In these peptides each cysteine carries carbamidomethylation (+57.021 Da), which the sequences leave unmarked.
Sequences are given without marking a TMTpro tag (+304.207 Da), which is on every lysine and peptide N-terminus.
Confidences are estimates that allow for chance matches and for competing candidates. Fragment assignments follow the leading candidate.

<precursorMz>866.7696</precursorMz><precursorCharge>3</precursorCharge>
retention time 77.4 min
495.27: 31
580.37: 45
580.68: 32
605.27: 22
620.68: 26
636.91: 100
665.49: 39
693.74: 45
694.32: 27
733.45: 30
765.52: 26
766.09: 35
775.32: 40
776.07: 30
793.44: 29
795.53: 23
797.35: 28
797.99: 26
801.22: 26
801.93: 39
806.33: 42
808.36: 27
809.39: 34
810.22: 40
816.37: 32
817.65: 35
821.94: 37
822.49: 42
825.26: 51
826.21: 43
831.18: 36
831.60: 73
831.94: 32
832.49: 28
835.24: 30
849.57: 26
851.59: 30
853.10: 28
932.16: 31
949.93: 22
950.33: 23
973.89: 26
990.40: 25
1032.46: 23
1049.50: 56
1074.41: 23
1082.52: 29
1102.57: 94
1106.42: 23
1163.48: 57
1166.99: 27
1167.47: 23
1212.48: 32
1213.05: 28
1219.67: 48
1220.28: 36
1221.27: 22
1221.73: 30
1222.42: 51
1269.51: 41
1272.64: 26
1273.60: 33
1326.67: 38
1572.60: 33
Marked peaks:
m/z 835.24: y7
m/z 950.33: y8 +D
m/z 1049.50: y9 +V
m/z 1212.48: y10 +Y
m/z 1269.51: y11 +G
m/z 1326.67: y12 +G
m/z 1102.57: b9
m/z 1272.64: b11 +GL
m/z 636.91: b11(2+)
m/z 665.49: b12(2+) +G
m/z 693.74: b13(2+) +G
m/z 775.32: b14(2+) +Y
m/z 825.26: b15(2+) +V
m/z 1163.48: b21(2+)
m/z 1213.05: b22(2+) +V
m/z 1032.46: y9-17
m/z 990.40: b18(2+) or y19-18(2+)
Ranking:
1. APAGPGYAIGLGGYVDSEANCVR | 0.90
Chemical formula: C107[13C]7H177N29[15N]2O36S; Precursor mass error: +0.0 ppm; Intensity explained: 33%; Species: Streptomyces formicae; Measured neutral mass: 2597.287 Da; Residues the ladder does not order: A1-I9, G10-L11, S17-C21

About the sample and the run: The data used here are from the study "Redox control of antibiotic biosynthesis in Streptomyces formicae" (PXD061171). Sampled organism(s): Streptomyces formicae. Experimental condition: material: whole-cell biomass; medium: SFM agar; time: 5 days growth. The proteins were cleaved with trypsin. Measured on Orbitrap Eclipse (CID). Fragment m/z values are accurate only to about 0.5.